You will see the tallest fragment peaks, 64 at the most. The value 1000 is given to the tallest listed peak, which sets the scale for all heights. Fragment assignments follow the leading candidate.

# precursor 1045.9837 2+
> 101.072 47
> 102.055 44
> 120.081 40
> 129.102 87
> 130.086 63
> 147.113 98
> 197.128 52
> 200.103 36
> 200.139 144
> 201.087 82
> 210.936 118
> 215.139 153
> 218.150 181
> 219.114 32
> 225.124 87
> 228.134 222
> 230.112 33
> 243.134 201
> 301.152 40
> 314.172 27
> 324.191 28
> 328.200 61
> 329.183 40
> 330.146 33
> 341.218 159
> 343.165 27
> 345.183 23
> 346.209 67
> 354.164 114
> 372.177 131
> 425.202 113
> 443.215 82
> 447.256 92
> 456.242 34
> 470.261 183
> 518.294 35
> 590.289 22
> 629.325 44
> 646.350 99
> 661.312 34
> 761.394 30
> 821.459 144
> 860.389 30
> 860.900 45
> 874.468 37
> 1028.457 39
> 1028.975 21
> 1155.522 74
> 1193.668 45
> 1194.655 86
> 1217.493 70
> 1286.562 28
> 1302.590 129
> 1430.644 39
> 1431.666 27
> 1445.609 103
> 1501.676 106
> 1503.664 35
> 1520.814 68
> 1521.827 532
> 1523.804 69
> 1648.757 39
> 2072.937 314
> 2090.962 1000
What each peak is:
m/z 101.072: imm(Q)
m/z 102.055: a1+
m/z 120.081: imm(F)
m/z 129.102: y1-H2O+
m/z 130.086: y1-NH3+
m/z 147.113: y1+
m/z 200.139: y2-H2O+
m/z 215.139: a2+
m/z 218.150: y2+
m/z 225.124: b2-H2O+
m/z 243.134: b2+
m/z 301.152: internal QAT
m/z 314.172: internal LEA
m/z 328.200: y3-H2O+
m/z 329.183: y3-NH3+
m/z 346.209: y3+
m/z 354.164: b3-H2O+
m/z 372.177: b3+
m/z 425.202: b4-H2O+
m/z 443.215: b4+
m/z 447.256: y4+
m/z 518.294: y5+
m/z 590.289: b5+
m/z 629.325: y6-NH3+
m/z 646.350: y6+
m/z 661.312: b6+
m/z 860.389: y16++
m/z 874.468: y8+
m/z 1155.522: y11+
m/z 1217.493: b11+
m/z 1302.590: y12+
m/z 1430.644: y13+
m/z 1445.609: b13+
m/z 1501.676: y14+
m/z 1648.757: y15+
m/z 2090.962: precursor+
Peptide call: ELEAFAQFGSDLDQATQAK with a sodium ion in place of a proton (+21.982 Da) (unlocalised) (confidence 90%)
Protein: ATP synthase subunit alpha (atpA, P37808)
Measured neutral mass: 2089.953 Da

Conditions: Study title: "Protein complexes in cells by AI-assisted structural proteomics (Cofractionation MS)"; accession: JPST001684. Organism(s): Bacillus subtilis subsp. subtilis str. 168. The sample: strain: 168. Protease used: trypsin. Measured on Q Exactive.